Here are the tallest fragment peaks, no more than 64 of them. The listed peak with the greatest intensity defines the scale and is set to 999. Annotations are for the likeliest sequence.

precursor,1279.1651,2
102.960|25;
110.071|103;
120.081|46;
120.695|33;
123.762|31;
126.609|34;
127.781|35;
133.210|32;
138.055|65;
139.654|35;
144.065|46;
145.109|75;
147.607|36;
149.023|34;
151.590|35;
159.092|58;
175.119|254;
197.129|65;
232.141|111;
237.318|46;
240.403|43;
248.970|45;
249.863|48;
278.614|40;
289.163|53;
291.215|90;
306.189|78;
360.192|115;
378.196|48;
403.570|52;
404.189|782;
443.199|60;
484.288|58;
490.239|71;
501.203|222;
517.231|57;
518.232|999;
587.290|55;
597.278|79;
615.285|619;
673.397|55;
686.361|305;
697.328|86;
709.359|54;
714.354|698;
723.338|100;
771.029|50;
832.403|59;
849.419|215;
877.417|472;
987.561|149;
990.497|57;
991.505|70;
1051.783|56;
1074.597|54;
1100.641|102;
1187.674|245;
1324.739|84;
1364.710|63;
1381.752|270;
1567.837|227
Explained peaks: y1 (175.119), y6 (673.397), y10 (987.561), y11 (1100.641), y12 (1187.674), y13 (1324.739), y14 (1381.752), y15 (1567.837), b1 (232.141), b2 (289.163), b3 (404.189), b4 (518.232), b5 (615.285), b6 (714.354), b7 (877.417), b8 (990.497), y4-NH3 (484.288), b4-NH3 (501.203), b5-H2O (597.278), b6-NH3 (697.328), a4 (490.239), a5 (587.290), a6 (686.361), a7 (849.419), int. PV (197.129), int. PVY (360.192), Imm-H (110.071), Imm-W (159.092), intact tag (145.109), b8 isotope (991.505)
Suggested sequence: (itraq4)-SGDNPVYIWGHSLGTGVATNLVR
Confidence: 0.99
Also possible: n/a
Modifications: an iTRAQ 4-plex tag on the N-terminus | Molecular formula: C111[13C]3H177N32[15N]O34 | Matched intensity: 82% | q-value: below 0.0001 | Protein: Lysophosphatidylserine lipase ABHD12 (Abhd12, Q99LR1) | Precursor neutral mass: 2556.316 Da | Order taken from the database: G14-V17, A18-V22

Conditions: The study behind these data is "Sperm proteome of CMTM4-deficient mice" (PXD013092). Sample organism: Mus musculus. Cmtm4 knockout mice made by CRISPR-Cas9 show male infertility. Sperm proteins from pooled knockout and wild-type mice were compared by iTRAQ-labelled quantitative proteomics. Experimental condition: material: sperm; itraq mix: Cmtm4 knockout and wild type. Digest: trypsin. The spectra were recorded on Q Exactive.